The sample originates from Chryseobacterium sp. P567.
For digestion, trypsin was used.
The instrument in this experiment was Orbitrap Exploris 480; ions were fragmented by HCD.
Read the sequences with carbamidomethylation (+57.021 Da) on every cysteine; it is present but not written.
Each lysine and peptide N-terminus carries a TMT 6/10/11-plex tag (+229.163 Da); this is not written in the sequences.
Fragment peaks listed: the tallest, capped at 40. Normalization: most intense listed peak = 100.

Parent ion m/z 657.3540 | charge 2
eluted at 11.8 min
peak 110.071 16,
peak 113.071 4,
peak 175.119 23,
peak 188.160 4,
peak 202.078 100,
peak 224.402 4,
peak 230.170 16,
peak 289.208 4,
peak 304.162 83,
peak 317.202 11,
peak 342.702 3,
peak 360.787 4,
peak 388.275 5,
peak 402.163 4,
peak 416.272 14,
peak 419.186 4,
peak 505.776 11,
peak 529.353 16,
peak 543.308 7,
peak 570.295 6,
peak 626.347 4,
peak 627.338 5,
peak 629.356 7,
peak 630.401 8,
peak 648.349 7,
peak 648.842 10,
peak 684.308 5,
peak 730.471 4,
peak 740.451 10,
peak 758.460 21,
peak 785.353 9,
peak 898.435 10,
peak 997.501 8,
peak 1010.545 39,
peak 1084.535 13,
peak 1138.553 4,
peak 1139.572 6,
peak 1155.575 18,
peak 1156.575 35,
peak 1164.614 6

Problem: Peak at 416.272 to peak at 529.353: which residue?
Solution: Here the gap is 113.081, a match for leucine or isoleucine (L/I) with its residue mass of 113.084.

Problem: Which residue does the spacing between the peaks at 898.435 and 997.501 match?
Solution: With a residue mass of 99.068, valine (V) matches the gap of 99.066.

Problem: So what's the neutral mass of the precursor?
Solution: M = (m/z − 1.00728) × 2 = 1312.693 Da.

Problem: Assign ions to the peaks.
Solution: imm(H) at 110.071; y1 at 175.119; whole tag at 230.170; a1 at 289.208; y2 at 304.162; b1 at 317.202; a2 at 388.275; y3-NH3 at 402.163; b2 at 416.272; y3 at 419.186; b7++ at 505.776; b3 at 529.353; b8++ at 570.295; b4 at 630.401; p-H2O++ at 648.349; p-NH3++ at 648.842; y5 at 684.308; b5-H2O at 740.451; b5 at 758.460; y6 at 785.353; y7 at 898.435; y8 at 997.501; b7 at 1010.545

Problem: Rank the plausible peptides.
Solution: SVITQHDER
Confidence: 0.99

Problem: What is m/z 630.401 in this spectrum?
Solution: m/z 630.401 is labelled b4, which refers to the first 4 residues (SVIT), charge 1+.

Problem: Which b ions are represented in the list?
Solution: b1, b2, b3, b4, b5, b7 and b8.